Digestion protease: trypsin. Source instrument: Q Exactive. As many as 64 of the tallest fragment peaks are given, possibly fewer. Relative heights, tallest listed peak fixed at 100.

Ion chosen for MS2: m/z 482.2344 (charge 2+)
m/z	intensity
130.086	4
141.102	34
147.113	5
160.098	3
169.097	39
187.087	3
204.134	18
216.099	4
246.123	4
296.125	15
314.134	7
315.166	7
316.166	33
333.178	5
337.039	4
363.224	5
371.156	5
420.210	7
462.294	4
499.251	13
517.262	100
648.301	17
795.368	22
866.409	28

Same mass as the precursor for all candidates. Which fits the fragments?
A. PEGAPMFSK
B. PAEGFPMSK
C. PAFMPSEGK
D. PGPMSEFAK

The peptide is PAFMPSEGK (C).

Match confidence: high, 99%
Fragment matches:
- y(5), 517.262
- b(2), 169.097
- a(2), 141.102
- b(3), 316.166
- y(8), 866.409
- y(7), 795.368
- y(2), 204.134
- y(6), 648.301
- internal PSE-H2O, 296.125
- y(5)-H2O, 499.251
- internal PSE, 314.134
- y(3)-H2O, 315.166
- y(4), 420.210
- y(3), 333.178
- y(1), 147.113
- internal PSEG, 371.156
- y(1)-NH3, 130.086